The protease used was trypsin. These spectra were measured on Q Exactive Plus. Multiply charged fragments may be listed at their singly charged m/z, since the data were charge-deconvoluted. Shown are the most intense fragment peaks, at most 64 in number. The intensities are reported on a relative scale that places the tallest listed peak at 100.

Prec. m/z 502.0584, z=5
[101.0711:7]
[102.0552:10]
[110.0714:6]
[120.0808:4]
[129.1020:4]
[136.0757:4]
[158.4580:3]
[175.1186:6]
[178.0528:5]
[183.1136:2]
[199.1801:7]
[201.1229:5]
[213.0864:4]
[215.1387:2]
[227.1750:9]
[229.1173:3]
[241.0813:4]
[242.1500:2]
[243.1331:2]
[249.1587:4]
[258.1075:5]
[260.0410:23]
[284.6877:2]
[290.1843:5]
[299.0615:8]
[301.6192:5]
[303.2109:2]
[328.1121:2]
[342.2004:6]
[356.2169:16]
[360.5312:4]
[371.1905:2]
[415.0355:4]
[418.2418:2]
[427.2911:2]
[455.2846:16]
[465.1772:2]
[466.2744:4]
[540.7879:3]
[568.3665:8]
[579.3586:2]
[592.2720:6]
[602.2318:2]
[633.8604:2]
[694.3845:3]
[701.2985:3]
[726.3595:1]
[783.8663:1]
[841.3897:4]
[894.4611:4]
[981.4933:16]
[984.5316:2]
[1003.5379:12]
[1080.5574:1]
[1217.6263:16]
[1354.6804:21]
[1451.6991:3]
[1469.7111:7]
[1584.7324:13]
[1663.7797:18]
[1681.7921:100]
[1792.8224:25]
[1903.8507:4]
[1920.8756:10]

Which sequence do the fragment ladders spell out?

The precursor m/z of 502.0584 at charge 5+ translates to a neutral mass of 2505.256 Da.

y ladder, starting at 19.018 for water plus a proton, read from the C-terminus:
y1 175.1186: +156.1008 = R
y2 303.2109: +128.0923 = K
y3 466.2744: +163.0635 = Y
y4 579.3586: +113.0842 = L/I
y5 694.3845: +115.0259 = D
y7 894.4611: +200.0766 = a mass that would fit A + E
y8 981.4933: +87.0322 = S
y9 1080.5574: +99.0641 = V
y10 1217.6263: +137.0689 = H
y11 1354.6804: +137.0541 = H
y12 1469.7111: +115.0307 = perhaps D
y13 1584.7324: +115.0213 = D
y14 1681.7921: +97.0597 = P
Step from the final y ion to the whole peptide (MH+): 824.47 = residues left unassigned

Starting from a proton (1.007), the b series reads from the N-terminus:
b2 227.1750: +226.1677 = perhaps L/I + L/I
b3 356.2169: +129.0419 = E
b4 455.2846: +99.0677 = V
b5 568.3665: +113.0819 = L/I

Across the two ladders, b 568.3665 to the complement of y 1681.7921: 257.11 = a mass that would fit A + W, or E + Q

These steps get as far as [gap 226.1677]EVL[gap 257.11]PD[gap 115.0307]HHVS[gap 200.0766]DLYKR, leaving the gaps open. Each L may be isoleucine.

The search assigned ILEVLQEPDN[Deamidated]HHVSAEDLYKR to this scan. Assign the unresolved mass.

Gap 226.1677 -> IL (226.168)
Gap 257.11 -> QE (257.101)
Gap 115.0307 -> N[Deamidated] (115.027)
Gap 200.0766 -> AE (200.080)
Its calculated mass is 2505.250 Da, and the precursor gives 2505.256.

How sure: 95%
Peak assignments:
101.0711: Imm-Q
102.0552: Imm-E
110.0714: Imm-H
136.0757: Imm-Y
175.1186: y1
199.1801: a2
201.1229: internal-EV-CO
213.0864: internal-PD
215.1387: internal-LE-CO
227.1750: b2
229.1173: internal-EV
242.1500: internal-LQ
243.1331: internal-LE
258.1075: internal-QE
290.1843: y4²⁺
303.2109: y2
328.1121: internal-PDN[Deamidated]
342.2004: internal-LEV
356.2169: b3
371.1905: internal-LQE
427.2911: a4
455.2846: b4
466.2744: y3
540.7879: y9²⁺
568.3665: b5
579.3586: y4
602.2318: internal-PDN[Deamidated]HH
694.3845: y5
701.2985: internal-PDN[Deamidated]HHV
726.3595: y12-H2O²⁺
783.8663: y13-H2O²⁺
841.3897: y14²⁺
894.4611: y7
981.4933: y8
1080.5574: y9
1217.6263: y10
1354.6804: y11
1451.6991: y12-H2O
1469.7111: y12
1584.7324: y13
1663.7797: y14-H2O
1681.7921: y14
1792.8224: y15-H2O
1920.8756: y16-H2O